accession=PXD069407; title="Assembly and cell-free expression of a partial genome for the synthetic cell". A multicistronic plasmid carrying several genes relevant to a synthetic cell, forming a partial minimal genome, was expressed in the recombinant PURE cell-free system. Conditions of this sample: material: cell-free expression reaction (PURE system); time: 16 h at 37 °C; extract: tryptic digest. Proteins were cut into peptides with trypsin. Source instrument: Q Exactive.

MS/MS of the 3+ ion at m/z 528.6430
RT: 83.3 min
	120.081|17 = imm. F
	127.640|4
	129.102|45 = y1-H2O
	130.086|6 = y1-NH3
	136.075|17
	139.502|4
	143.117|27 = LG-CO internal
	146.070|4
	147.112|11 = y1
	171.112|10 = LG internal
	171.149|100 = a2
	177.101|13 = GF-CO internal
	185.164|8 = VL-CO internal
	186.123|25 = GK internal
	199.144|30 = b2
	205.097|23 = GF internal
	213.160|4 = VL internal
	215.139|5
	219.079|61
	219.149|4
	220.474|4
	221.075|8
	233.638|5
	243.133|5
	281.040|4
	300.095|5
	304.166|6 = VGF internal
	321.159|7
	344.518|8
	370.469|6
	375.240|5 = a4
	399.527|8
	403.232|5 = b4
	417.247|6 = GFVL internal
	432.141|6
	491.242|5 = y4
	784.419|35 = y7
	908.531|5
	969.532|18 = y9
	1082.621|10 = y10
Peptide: VVGFVLGKPPVSEQK - 99%
Formula: C74H122N18O20
Mass error: -0.7 ppm
Intensity explained: 71%
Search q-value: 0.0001
Source protein: Peptidyl-tRNA hydrolase (pth, P0A7D3)
Protein positions: 146-160
Neutral mass: 1582.907 Da